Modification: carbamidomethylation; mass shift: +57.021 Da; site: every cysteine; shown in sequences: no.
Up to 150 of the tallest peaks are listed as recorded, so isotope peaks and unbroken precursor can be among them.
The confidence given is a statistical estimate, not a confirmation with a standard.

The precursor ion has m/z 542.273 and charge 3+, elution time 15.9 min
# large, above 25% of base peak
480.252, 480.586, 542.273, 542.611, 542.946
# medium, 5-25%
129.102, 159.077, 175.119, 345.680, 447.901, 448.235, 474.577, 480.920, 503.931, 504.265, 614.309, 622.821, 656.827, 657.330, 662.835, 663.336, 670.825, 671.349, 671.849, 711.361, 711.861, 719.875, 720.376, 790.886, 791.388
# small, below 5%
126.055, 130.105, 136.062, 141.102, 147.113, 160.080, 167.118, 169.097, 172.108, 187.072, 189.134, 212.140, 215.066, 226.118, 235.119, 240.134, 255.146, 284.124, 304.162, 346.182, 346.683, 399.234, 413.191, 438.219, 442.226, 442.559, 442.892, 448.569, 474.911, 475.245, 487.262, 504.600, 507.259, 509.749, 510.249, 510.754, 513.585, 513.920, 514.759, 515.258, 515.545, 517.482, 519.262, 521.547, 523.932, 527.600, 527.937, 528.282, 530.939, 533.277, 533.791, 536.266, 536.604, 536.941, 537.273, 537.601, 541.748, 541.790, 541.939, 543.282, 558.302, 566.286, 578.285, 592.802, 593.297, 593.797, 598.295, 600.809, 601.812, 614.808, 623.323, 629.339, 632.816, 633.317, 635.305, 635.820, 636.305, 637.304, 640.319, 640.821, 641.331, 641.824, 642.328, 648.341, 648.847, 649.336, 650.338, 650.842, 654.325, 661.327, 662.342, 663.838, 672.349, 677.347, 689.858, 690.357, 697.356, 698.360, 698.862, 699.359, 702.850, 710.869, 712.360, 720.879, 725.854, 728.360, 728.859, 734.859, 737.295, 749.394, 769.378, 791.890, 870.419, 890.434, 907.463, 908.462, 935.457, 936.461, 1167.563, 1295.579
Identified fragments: 141.10 = internal AP-CO | 159.08 = a2 | 160.08 = a2 iso1 | 169.10 = internal AP | 175.12 = y1 | 187.07 = b2 | 284.12 = b3 | 304.16 = y2 | 345.68 = y5++ | 346.18 = y5++ iso1 | 346.68 = y5++ iso2 | 447.90 = y11+++ | 448.24 = y11+++ iso1 | 448.57 = y11+++ iso2 | 480.25 = y12+++ | 480.59 = y12+++ iso1 | 480.92 = y12+++ iso2 | 503.93 = y13+++ | 504.27 = y13+++ iso1 | 504.60 = y13+++ iso2 | 509.75 = b10-H2O++ | 510.25 = b10-H2O++ iso1 | 510.75 = b10-H2O++ iso2 | 536.27 = prec-H2O+++ | 536.60 = prec-H2O+++ iso1 | 536.94 = prec-H2O+++ iso2 | 537.27 = prec-H2O+++ iso3 | 542.27 = prec+++ | 614.31 = y10-NH3++ | 614.81 = y10-NH3++ iso1 | 622.82 = y10++ | 623.32 = y10++ iso1 | 661.33 = b12++ | 662.34 = y11-H2O++ | 662.84 = y11-NH3++ | 663.34 = y11-NH3++ iso1 | 663.84 = y11-NH3++ iso2 | 671.35 = y11++ | 671.85 = y11++ iso1 | 672.35 = y11++ iso2 | 710.87 = y12-H2O++ | 711.36 = y12-NH3++ | 711.86 = y12-NH3++ iso1 | 712.36 = y12-NH3++ iso2 | 719.88 = y12++ | 720.38 = y12++ iso1 | 720.88 = y12++ iso2 | 725.85 = b13++ | 890.43 = y7 | 907.46 = a9 | 908.46 = a9 iso1 | 935.46 = b9 | 936.46 = b9 iso1
Proposed peptides:
1) DAPPPTRAETREER [secure, 99%]
PTMs: none; Elemental formula: C66H109N23O25; Calculated monoisotopic mass: 1623.7965 Da; Species: Homo sapiens; Measured neutral mass: 1623.797 Da

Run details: In terms of species, the sample is from Homo sapiens. Experimental condition: clinical group: histologically normal; time: fetal; material: gut; extract: basic reversed-phase peptide fractionation; method: basic reversed-phase fractionation, LTQ Orbitrap Elite; fraction: 02. Proteolytic enzyme: trypsin. The peptide ions were fragmented by HCD.